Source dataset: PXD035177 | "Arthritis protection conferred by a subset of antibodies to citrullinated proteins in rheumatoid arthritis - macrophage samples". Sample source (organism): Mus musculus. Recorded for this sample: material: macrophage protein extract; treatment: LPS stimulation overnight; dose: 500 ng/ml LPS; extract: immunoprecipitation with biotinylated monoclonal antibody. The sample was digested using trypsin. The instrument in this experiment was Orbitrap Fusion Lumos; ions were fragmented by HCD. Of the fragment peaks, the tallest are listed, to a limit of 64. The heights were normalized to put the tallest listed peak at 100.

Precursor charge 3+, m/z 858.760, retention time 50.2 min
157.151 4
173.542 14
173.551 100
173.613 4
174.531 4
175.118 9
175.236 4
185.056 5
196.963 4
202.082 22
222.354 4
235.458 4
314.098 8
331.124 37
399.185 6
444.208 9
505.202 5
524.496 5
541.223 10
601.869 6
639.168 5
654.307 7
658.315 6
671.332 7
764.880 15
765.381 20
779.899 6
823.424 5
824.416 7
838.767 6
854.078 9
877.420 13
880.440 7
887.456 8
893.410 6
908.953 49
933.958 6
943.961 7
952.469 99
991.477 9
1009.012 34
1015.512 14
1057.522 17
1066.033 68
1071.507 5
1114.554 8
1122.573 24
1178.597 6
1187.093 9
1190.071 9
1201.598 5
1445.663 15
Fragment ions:
175.118: y1 +R
779.899: y14++
823.424: y15++ +S
880.440: y16++ +N
908.953: y17++ +G
952.469: y18++ +S
1009.012: y19++ +L
1066.033: y20++ +N
1122.573: y21++ +L
1187.093: y22++ +E
202.082: b2 +SN
331.124: b3 +E
444.208: b4 +L
671.332: b6 +NL
943.961: y18-NH3++
1057.522: y20-NH3++
185.056: b2-NH3
314.098: b3-NH3
541.223: b5-NH3
654.307: b6-NH3
First choice: SNELNLSGNSGALALQWSSGEQRR
Chance of being right: 90%
Alternatives: none found
Mods: none; Formula: C106H172N36O39; Calculated mass: 2573.2582 Da; Explained intensity: 57%; Cleavages seen: 10 of 23; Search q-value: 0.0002; Protein: Protein mono-ADP-ribosyltransferase PARP9 (Parp9, Q8CAS9); Location: 492-515; Protein's organism: Mus musculus; Precursor neutral mass: 2573.258 Da; Order taken from the database: S1-N2, G11-R23